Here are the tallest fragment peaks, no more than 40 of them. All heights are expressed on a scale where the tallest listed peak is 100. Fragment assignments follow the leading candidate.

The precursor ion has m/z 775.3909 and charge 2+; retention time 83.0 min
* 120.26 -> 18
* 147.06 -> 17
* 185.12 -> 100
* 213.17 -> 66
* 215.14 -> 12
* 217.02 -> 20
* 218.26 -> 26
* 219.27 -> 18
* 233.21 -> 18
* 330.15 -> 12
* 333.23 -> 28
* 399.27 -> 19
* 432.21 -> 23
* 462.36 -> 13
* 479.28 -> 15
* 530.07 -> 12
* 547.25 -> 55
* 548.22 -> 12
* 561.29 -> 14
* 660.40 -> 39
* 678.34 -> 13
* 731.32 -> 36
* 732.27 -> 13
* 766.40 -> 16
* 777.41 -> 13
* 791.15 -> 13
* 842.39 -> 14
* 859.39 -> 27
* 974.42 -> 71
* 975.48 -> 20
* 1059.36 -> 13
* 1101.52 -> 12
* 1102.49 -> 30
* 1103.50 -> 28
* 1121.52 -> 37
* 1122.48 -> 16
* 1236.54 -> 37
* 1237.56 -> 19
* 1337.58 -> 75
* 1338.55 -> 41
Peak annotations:
mz,ion
147.06,y1 +K
218.26,y2 +A
333.23,y3 +D
432.21,y4 +V
547.25,y5 +D
660.40,y6 +I
731.32,y7 +A
859.39,y8 +Q
974.42,y9 +D
1121.52,y10 +F
561.29,y10++
1236.54,y11 +D
1337.58,y12 +T
213.17,b2 +VL
842.39,y8-NH3
1101.52,b10-NH3
185.12,a2
766.40,precursor-H2O++
548.22,y5 13C
732.27,y7 13C
975.48,y9 13C
1122.48,y10 13C
1237.56,y11 13C
1338.55,y12 13C
Matches:
  VLTDFDQAIDVDAK (very high)
Modifications: none
Calculated monoisotopic mass: 1548.7672 Da
Species: Danio rerio
Neutral mass: 1548.767 Da

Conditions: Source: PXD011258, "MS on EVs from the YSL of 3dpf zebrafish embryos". Organism of origin: Danio rerio. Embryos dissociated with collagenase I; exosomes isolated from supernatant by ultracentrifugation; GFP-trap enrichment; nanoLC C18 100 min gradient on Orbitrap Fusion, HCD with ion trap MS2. Experimental condition: material: extracellular vesicles. Digestion of the proteins employed trypsin. Instrument used: LTQ Orbitrap. Fragmentation used: HCD. Expect fragment mass errors of up to 0.5 m/z.